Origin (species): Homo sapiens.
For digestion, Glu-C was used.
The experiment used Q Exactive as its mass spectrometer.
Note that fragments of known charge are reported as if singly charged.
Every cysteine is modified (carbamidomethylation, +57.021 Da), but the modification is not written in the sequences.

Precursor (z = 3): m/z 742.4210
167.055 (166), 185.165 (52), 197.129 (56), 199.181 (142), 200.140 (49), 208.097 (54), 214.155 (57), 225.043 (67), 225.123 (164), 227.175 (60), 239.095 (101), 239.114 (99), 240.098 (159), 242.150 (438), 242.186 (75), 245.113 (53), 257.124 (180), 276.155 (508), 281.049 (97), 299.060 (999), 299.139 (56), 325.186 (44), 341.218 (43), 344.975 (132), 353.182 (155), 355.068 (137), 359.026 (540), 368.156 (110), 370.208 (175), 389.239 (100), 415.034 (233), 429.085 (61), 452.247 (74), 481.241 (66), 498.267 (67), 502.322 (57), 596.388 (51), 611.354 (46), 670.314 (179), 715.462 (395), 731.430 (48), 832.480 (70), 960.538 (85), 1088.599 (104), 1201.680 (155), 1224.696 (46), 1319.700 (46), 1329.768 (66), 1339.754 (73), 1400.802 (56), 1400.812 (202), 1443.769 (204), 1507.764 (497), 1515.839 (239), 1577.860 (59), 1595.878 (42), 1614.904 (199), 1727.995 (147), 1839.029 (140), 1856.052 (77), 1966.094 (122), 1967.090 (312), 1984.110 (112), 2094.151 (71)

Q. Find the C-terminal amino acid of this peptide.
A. Glutamate [E].

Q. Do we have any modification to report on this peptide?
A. No modification to report.

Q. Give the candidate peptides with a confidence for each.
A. LQQQLVDAKLQQTTQLIKE - high

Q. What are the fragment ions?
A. 199.181 -> internal LI-CO, 200.140 -> internal AK, 214.155 -> a2+, 225.123 -> b2-NH3+, 227.175 -> internal LI, 242.150 -> b2+, 242.186 -> internal KL, 257.124 -> internal QQ, 276.155 -> y2+, 341.218 -> internal QLV, 353.182 -> b3-NH3+, 370.208 -> b3+, 389.239 -> y3+, 481.241 -> b4-NH3+, 498.267 -> b4+, 502.322 -> y4+, 611.354 -> b5+, 731.430 -> y6+, 832.480 -> y7+, 960.538 -> y8+, 1088.599 -> y9+, 1201.680 -> y10+, 1329.768 -> y11+, 1400.812 -> y12+, 1515.839 -> y13+, 1577.860 -> b14-H2O+, 1595.878 -> b14+, 1614.904 -> y14+, 1727.995 -> y15+, 1839.029 -> y16-NH3+, 1856.052 -> y16+, 1966.094 -> y17-H2O+, 1967.090 -> y17-NH3+, 1984.110 -> y17+, 2094.151 -> y18-H2O+

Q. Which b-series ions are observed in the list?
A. b2, b3, b4, b5 and b14.

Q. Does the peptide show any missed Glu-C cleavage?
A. It has none.